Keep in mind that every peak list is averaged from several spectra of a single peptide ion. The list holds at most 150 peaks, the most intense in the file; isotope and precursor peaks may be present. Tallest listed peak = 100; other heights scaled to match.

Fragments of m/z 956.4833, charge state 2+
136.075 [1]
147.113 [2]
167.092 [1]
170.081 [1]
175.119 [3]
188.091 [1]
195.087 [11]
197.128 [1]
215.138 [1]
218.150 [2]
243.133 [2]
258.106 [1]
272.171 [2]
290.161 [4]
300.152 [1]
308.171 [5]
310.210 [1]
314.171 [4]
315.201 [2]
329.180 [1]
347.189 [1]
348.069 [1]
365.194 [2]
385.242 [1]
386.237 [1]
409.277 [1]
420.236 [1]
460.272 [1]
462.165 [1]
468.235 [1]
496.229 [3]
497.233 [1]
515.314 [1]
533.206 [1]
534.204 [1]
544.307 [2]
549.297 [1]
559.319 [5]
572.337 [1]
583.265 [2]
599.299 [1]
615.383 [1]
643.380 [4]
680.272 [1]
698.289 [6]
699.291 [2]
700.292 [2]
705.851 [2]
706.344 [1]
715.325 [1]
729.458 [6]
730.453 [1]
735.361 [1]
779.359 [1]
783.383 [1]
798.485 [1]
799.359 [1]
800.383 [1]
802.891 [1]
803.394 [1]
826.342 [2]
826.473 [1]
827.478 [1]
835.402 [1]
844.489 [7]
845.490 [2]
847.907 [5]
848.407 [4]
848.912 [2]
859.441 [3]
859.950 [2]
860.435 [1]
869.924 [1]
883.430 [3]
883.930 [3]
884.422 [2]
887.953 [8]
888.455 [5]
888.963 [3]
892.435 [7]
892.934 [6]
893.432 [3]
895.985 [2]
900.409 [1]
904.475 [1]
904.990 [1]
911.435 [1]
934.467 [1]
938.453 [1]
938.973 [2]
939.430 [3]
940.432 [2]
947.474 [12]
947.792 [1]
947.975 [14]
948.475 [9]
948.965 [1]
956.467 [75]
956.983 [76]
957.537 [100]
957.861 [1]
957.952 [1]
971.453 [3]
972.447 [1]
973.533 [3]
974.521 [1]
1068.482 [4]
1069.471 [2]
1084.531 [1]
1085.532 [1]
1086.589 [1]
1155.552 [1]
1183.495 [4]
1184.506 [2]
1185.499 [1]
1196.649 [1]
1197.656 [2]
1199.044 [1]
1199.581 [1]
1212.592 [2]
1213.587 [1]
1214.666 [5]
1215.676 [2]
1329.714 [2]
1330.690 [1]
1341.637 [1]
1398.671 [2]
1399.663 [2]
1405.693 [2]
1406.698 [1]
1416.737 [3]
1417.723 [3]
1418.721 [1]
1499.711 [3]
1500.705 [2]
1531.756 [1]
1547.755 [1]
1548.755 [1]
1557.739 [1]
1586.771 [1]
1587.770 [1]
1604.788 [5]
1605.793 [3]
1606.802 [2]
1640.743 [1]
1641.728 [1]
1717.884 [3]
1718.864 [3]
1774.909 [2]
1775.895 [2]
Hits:
1. HGLGMSDQIEN(+0.98)RIIEAK (confidence 0.99)
Modifications: deamidation on N11
Chemical formula: C80H134N24O28S
Calculated monoisotopic mass: 1910.9520 Da
Intensity explained: 65%
From protein: Argininosuccinate synthase (argG, P0A6E4)
Taxon: Escherichia coli
Labelled peaks:
147.11	y1
167.09	a2
195.09	b2
215.14	int(IE-28)
218.15	y2
243.13	int(IE)
290.16	b3-18
308.17	b3
314.17	int(IEA)
329.18	y3-18
347.19	y3
365.19	b4
460.27	y4
462.17	int(MSDQ)
468.24	a5
496.23	b5
497.23	b5 13C
583.27	b6
680.27	b7-18
698.29	b7
699.29	b7 13C
729.46	y6
730.45	y6 13C
783.38	b14^2
802.89	y14^2
803.39	y14^2 13C
826.34	b8
826.47	y7-18
827.48	y7-18 13C
844.49	y7
845.49	y7 13C
847.91	b15^2
848.41	b15^2 13C
848.91	b15^2 13C2
859.44	y15^2
859.95	y15^2 13C
883.43	b16^2
883.93	b16^2 13C
884.42	b16^2 13C2
887.95	y16^2
888.46	y16^2 13C
888.96	y16^2 13C2
911.44	a9
939.43	b9
940.43	b9 13C
947.47	precursor-18^2
947.98	precursor-18^2 13C
948.48	precursor-18^2 13C2
948.97	precursor-18^2 13C3
956.47	precursor^2
956.98	precursor^2 13C
973.53	y8
974.52	y8 13C
1068.48	b10
1069.47	b10 13C
1086.59	y9
1183.50	b11
1184.51	b11 13C
1185.50	b11 13C2
1196.65	y10-18
1197.66	y10-17
1214.67	y10
1215.68	y10 13C
1329.71	y11
1416.74	y12
1417.72	y12 13C
1418.72	y12 13C2
1547.76	y13
1548.76	y13 13C
1586.77	y14-18
1587.77	y14-18 13C
1604.79	y14
1605.79	y14 13C
1606.80	y14 13C2
1717.88	y15
1718.86	y15 13C
1774.91	y16
1775.90	y16 13C

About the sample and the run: Sample source (organism): Escherichia coli. Which fragmentation method? HCD.